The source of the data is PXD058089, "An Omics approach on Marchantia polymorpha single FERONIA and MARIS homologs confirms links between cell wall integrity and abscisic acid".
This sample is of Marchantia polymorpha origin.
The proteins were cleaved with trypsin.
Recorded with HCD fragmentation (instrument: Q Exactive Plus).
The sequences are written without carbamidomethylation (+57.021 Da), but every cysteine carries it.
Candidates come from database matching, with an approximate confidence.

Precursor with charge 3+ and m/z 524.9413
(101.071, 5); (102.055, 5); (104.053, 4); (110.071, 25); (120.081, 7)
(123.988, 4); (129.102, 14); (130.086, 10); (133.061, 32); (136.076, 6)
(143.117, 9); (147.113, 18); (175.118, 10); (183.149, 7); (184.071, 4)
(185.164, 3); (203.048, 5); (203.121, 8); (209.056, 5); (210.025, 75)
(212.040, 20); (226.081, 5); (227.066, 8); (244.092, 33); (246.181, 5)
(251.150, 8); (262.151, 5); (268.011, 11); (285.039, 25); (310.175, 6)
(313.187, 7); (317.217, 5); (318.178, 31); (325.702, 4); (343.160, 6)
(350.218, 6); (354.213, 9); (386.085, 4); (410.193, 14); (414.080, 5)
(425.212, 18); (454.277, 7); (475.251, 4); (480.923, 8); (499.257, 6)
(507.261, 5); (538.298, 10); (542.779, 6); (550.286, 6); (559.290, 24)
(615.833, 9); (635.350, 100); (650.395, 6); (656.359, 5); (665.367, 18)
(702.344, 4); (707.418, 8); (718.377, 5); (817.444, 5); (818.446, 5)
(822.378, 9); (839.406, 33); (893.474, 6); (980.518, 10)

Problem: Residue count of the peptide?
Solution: 15 amino acid residues.

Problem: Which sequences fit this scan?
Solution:
#1 DQVLHSGEGPVHAVK	0.99

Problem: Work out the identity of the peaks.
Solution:
m/z 244.092: b2
m/z 110.071: immonium H
m/z 559.290: y11(2+)
m/z 665.367: y13(2+)
m/z 147.113: y1
m/z 129.102: y1-H2O
m/z 130.086: y1-NH3
m/z 980.518: y10
m/z 354.213: y7(2+)
m/z 615.833: y12(2+)
m/z 227.066: b2-NH3
m/z 707.418: y7
m/z 454.277: y4
m/z 343.160: b3
m/z 650.395: y6
m/z 550.286: y11-H2O(2+)
m/z 350.218: VLH internal
m/z 893.474: y9
m/z 317.217: y3
m/z 102.055: immonium E
m/z 818.446: y8-H2O
m/z 226.081: b2-H2O
m/z 656.359: y13-H2O(2+)
m/z 246.181: y2
m/z 101.071: immonium Q
m/z 325.702: y6(2+)

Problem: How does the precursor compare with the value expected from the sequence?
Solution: Calculated m/z: 524.9425; error: -2.2 ppm.

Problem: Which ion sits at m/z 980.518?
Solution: m/z 980.518 = y10; the last 10 residues (SGEGPVHAVK), charge 1+.

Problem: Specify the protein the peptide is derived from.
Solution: Vacuolar protein sorting-associated protein 41 homolog (Mp_6g00750, A0AAF6BM62), residues 178 to 192 (shared; other genes: 3).

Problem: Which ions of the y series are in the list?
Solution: y1, y2, y3, y4, y6, y7, y9, y10, y11, y12 and y13.